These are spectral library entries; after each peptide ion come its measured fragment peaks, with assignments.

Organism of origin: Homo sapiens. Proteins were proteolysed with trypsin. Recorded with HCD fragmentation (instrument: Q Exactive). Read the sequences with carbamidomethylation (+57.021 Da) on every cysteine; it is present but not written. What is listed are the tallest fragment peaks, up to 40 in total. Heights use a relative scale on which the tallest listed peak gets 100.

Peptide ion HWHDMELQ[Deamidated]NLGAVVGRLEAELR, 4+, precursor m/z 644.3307
BEGIN PEAKS
{635.371, 100} y12^2
{418.663, 33} b6^2
{288.205, 32} y2
{748.935, 26} y14^2
{836.319, 22} b6
{475.206, 18} b7^2
{288.621, 18} b4^2
{691.914, 18} y13^2
{813.459, 18} y15^2
{606.861, 16} y11^2
{539.726, 14} b8^2
{596.750, 14} b9^2
{571.341, 13} y10^2
{576.236, 13} b4
{175.120, 12} y1
{324.148, 11} b2
{804.945, 11} y15-17^2
{982.543, 10}
{521.806, 9} y9^2
{926.510, 9} y8-17
{870.497, 8} y16^2 isotope
{404.666, 8}
{354.141, 8} b5^2
{949.399, 7} b7
{228.136, 7} NL internal
{707.276, 7} b5
{461.207, 7} b3
{869.997, 6} y16^2
{488.287, 6} y4
{740.423, 6} y14-17^2
{443.195, 6} b3-18
{1078.436, 5}
{215.141, 5} EL-28 internal
{696.904, 5}
{472.273, 5} y8^2
{1192.473, 5}
{200.140, 5} NL-28 internal
{243.135, 5} EL internal
{653.289, 4} b10^2
{1025.587, 4} y9-17
END PEAKS
Confidence: 0.98

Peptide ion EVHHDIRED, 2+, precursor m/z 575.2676
BEGIN PEAKS
{784.360, 100} y6
{532.274, 99} y4
{461.213, 87} y7^2
{647.301, 58} y5
{566.263, 49} p-18^2
{366.177, 40} b3
{348.168, 36} b3-18
{392.683, 34} y6^2
{129.103, 20}
{201.124, 19} a2
{921.418, 18} y7
{557.263, 16}
{275.126, 15} HH internal
{600.251, 14} b5-18
{175.119, 13}
{531.282, 11}
{618.263, 11} b5
{457.231, 10}
{390.152, 9} HHD internal
{320.172, 9}
{669.333, 8}
{419.188, 8} y3
{144.064, 8}
{203.103, 8}
{244.166, 7}
{443.696, 7}
{237.134, 7} VH internal
{245.078, 7} y2-18
{510.749, 6} y8^2
{499.250, 6}
{247.131, 6} HH-28 internal
{442.178, 6}
{514.264, 6} y4-18
{253.093, 6} HD internal
{329.182, 4}
{503.237, 4} b4
{402.161, 3} y3-17
{258.101, 3}
{183.113, 3}
{557.751, 3}
END PEAKS
Confidence: 0.99

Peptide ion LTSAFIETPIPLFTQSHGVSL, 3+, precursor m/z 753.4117
BEGIN PEAKS
{183.150, 100}
{1186.627, 84}
{211.145, 65}
{976.486, 52}
{1185.636, 46} y11
{219.135, 42} y2
{512.286, 36} y5
{173.130, 35}
{829.415, 35}
{975.492, 35} y9
{129.103, 34}
{215.141, 33} b2
{845.446, 33} b8-18
{828.426, 31} y8
{593.820, 29}
{136.077, 28}
{520.277, 26} b5
{201.125, 26} y2-18
{159.093, 26}
{599.318, 26} y6
{863.458, 25} b8
{968.502, 23}
{306.146, 21} SAF internal
{967.505, 20}
{728.364, 20}
{187.145, 19} a2
{502.267, 18} b5-18
{762.409, 18} b7
{1168.608, 18} y11-17
{732.351, 17}
{593.329, 17} y11^2
{633.377, 17}
{355.200, 16} b4-18
{233.167, 16}
{423.223, 16}
{1089.573, 16}
{484.256, 16}
{185.166, 16}
{261.161, 16}
{358.215, 15} PLF internal
END PEAKS
Confidence: 0.99